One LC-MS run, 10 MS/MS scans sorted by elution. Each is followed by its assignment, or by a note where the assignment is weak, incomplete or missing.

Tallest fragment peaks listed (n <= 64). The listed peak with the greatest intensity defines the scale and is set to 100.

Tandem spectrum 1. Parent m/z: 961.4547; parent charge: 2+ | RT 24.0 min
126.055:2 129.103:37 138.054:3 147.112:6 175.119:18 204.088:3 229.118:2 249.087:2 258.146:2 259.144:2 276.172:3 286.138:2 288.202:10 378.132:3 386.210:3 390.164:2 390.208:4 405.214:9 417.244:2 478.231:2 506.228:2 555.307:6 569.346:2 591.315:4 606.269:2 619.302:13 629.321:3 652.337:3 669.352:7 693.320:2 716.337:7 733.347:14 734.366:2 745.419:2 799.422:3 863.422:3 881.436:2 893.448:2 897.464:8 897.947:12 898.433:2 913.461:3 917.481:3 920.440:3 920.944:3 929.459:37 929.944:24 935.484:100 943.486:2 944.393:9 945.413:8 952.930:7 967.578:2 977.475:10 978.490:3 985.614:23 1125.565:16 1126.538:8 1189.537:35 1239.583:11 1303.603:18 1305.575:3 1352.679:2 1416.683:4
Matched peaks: y1 175.119, y2 288.202, y3 417.244, y5 693.320, y7 863.422, y8 977.475, y10 1189.537, y11 1303.603, y12 1416.683, b4 506.228, b5 619.302, b6 733.347, y5-CH4SO 629.321, y7-CH4SO 799.422, y11-CH4SO 1239.583, y12-CH4SO 1352.679, b5-CH4SO 555.307, b6-CH4SO 669.352, b6-NH3 716.337, b8-CH4SO 881.436, a4 478.231, a5 591.315, precursor-NH3++ 952.930, int TM[+15.9949]E 378.132
Putative IDs: {"KTM[+15.9949]EINPDNGIM[+15.9949]EELR": "99%"}
Calculated monoisotopic mass: 1920.8921 Da
Intensity explained: 34%
Bond coverage: 9 of 15
Residues the ladder does not order: K1-E4, P7-D8, G10-I11, M12-E13

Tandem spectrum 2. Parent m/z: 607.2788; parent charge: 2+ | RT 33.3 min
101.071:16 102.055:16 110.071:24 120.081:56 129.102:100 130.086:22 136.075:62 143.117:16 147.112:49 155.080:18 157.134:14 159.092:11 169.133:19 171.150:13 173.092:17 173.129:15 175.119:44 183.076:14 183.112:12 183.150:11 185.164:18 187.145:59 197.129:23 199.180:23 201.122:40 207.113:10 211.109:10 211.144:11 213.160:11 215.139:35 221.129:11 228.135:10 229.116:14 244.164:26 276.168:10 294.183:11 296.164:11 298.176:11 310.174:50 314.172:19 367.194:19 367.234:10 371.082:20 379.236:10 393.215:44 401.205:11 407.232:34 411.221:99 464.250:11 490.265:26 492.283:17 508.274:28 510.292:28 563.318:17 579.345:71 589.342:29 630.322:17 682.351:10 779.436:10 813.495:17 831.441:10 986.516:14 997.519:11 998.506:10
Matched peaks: no assignments
Putative IDs: unidentified

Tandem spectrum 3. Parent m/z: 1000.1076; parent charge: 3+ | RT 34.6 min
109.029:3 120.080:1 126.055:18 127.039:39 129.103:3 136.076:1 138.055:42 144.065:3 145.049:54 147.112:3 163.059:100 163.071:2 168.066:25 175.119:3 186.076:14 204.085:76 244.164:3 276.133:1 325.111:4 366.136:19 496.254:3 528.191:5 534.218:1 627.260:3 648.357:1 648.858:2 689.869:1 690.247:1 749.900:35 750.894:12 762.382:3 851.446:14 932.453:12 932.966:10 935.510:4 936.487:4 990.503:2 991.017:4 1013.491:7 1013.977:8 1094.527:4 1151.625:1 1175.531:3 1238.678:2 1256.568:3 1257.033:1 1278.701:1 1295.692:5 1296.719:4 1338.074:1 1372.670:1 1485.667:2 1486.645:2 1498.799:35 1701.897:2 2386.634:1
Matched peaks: no assignments
Putative IDs: unknown

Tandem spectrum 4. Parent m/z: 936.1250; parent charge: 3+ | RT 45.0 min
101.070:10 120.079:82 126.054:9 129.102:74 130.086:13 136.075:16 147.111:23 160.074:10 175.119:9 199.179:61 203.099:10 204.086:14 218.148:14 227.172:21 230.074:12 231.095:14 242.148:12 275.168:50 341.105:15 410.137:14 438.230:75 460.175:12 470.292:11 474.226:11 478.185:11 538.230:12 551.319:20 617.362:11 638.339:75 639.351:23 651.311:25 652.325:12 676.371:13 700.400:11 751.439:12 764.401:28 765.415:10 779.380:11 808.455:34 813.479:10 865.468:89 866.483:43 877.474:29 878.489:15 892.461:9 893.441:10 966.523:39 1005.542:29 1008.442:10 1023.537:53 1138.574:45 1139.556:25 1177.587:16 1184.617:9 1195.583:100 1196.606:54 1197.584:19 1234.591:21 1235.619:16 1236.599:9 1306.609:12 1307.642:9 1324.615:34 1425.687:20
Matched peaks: no assignments
Putative IDs: none found

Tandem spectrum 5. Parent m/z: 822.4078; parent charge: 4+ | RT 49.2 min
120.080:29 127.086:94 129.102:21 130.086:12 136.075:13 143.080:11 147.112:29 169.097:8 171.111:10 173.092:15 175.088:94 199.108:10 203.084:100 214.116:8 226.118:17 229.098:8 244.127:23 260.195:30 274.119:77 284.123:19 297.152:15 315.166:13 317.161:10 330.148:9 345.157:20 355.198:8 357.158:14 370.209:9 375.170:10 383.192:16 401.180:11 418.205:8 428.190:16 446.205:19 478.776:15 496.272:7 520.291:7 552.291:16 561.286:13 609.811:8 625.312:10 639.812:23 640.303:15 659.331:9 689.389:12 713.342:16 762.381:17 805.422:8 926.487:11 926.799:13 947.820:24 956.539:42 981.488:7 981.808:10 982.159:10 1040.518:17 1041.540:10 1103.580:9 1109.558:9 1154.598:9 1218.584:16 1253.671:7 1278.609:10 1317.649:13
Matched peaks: y1 147.112, y2 260.195, y5 561.286, y6 689.389, y9 956.539, y9++ 478.776, y10 1103.580, y10++ 552.291, y11 1218.584, y11++ 609.811, y12 1317.649, y12++ 659.331, y19++ 1040.518, y26+++ 947.820, y27+++ 981.488, b2 203.084, b3 274.119, b4 345.157, b5 446.205, y1-H2O 129.102, y1-NH3 130.086, y4-NH3++ 244.127, y10-CH4SO++ 520.291, y11-CH4SO 1154.598, y12-CH4SO 1253.671, b5-H2O 428.190, a2 175.088, a4 317.161, int AA 143.080, int PA 169.097, int GI 171.111, int AT 173.092, int TP 199.108, int PAD 284.123, int MAAT 375.170, int PADV 383.192, int PADVI 496.272, int PADVIE 625.312, imm. F 120.080, imm. Y 136.075
Putative IDs: {"AMAATPADVIEHPNAYAFVVDM[+15.9949]PGIKGDEIK": "90%"}
Calculated monoisotopic mass: 3285.6050 Da
Intensity explained: 70%
Bond coverage: 13 of 30
From protein: 17.6 kDa class II heat shock protein (HSP17.6, P29830)
Residues the ladder does not order: A1-M2, P6-H12, P13-V19, P23-I25, G27-E29

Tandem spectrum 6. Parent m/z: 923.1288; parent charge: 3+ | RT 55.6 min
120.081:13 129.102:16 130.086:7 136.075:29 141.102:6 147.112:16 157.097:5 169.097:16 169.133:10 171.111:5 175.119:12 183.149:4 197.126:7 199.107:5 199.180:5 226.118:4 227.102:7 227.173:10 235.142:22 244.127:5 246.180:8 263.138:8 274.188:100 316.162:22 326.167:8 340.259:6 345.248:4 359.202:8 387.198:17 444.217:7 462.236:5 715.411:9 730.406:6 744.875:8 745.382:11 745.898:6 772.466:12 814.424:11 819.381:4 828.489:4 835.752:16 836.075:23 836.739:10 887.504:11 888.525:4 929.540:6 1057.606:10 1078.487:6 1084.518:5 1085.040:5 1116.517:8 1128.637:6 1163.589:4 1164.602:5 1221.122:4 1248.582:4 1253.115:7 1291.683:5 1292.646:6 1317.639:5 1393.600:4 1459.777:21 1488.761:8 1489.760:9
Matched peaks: y1 175.119, y2 274.188, y20++ 1253.115, y20+++ 835.752, b2 263.138, b9 1078.487, y20-CH4SO++ 1221.122, a2 235.142, imm. F 120.081, imm. Y 136.075
Putative IDs: {"VYPEGTHFM[+15.9949]VPWFERPIIYDVR": "60%"}

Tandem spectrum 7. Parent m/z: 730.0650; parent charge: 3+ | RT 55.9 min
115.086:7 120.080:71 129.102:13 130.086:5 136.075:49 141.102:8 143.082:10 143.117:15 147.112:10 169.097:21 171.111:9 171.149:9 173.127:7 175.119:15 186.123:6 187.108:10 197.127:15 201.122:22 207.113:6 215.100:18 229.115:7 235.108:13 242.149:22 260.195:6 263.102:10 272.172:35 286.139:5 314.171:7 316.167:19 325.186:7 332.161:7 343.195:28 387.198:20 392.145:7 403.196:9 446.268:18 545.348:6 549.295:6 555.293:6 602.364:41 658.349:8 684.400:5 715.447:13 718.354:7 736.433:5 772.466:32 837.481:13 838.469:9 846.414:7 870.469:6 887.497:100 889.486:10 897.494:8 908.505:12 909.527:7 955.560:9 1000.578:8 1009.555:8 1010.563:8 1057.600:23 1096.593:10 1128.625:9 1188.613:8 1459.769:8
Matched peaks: no assignments
Putative IDs: no reliable match

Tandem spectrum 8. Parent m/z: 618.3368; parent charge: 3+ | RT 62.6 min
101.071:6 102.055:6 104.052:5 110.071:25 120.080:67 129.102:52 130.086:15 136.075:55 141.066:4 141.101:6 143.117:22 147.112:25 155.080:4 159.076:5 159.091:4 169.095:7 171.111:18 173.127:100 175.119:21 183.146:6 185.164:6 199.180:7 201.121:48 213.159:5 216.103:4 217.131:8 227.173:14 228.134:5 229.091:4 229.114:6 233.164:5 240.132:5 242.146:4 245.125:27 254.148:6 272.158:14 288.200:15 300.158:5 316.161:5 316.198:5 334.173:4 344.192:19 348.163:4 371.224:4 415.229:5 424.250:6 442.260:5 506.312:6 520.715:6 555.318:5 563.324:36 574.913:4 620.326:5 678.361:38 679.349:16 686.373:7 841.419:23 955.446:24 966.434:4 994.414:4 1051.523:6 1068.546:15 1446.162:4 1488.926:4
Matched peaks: no assignments
Putative IDs: no peptide assigned

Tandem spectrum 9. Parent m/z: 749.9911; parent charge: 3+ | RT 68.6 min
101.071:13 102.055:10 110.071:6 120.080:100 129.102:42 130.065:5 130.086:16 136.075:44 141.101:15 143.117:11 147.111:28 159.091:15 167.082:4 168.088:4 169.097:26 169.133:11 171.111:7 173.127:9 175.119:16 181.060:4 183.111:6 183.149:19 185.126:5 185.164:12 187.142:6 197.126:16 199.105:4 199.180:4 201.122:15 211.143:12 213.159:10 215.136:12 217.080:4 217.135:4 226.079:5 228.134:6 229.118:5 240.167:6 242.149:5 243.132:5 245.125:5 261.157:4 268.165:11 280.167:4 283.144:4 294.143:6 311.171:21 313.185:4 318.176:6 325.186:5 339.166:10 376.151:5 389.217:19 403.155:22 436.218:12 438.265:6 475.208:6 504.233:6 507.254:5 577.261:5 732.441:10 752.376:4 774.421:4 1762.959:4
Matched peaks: no assignments
Putative IDs: not identified

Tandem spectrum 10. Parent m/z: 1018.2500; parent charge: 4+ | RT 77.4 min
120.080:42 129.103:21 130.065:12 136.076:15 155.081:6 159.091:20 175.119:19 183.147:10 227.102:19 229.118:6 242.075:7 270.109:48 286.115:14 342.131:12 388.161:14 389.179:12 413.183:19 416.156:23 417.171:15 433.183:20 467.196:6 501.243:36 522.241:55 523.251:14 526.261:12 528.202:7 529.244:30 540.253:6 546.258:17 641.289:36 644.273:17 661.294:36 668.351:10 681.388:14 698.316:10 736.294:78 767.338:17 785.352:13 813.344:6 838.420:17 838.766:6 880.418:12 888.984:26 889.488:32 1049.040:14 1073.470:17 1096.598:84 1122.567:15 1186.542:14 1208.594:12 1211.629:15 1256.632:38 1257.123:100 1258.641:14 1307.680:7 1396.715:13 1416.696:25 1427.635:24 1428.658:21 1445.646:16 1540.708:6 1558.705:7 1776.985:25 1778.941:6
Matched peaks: no assignments
Putative IDs: no reliable match

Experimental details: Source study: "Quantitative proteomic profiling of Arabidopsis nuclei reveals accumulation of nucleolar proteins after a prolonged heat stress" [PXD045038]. The sample originates from Arabidopsis thaliana. The study asks how heat stress changes the nuclear proteome of Arabidopsis seedlings. Nuclei were isolated from 15-day-old Col-0 seedlings at 22 °C, after 37 °C for 4 h or 24 h, and after 24 h recovery at 22 °C, with three biological replicates each, and analysed by label-free quantification. Sample conditions: strain: Col-0; material: seedling nuclei; time: 15-day-old seedlings; medium: MS medium with 1% sucrose; extract: nuclear protein extract. The proteins were cleaved with trypsin. The instrument in this experiment was Q Exactive Plus.